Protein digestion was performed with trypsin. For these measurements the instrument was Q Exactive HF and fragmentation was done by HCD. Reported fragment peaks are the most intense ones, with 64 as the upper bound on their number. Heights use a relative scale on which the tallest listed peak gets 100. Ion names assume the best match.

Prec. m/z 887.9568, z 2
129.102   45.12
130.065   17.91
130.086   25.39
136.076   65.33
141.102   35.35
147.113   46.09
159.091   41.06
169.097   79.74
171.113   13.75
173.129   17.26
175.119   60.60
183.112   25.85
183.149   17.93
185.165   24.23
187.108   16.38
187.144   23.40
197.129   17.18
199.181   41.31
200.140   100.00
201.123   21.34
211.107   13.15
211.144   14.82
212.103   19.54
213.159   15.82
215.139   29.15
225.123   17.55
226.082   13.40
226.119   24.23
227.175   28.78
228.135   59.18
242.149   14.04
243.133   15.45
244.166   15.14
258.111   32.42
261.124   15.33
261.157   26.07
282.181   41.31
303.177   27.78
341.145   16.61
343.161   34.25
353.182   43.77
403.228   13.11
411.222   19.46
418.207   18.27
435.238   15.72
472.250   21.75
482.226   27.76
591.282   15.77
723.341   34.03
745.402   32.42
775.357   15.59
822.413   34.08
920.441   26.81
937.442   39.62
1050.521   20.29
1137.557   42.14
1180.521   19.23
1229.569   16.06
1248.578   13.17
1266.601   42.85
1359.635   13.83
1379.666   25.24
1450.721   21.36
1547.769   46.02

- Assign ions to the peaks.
  imm(Y) = 136.076, y1 = 175.119, a2 = 200.140, b2-NH3 = 211.107, b2 = 228.135, internal LPA = 282.181, internal PAIE = 411.222, y3-NH3 = 418.207, y3 = 435.238, y6 = 723.341, y7 = 822.413, y8 = 937.442, y9 = 1050.521, y10 = 1137.557, y11-H2O = 1248.578, y11 = 1266.601, y13 = 1450.721, y14 = 1547.769

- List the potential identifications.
  NLPAIESLDVSSNPYR
How sure: very strong, 99%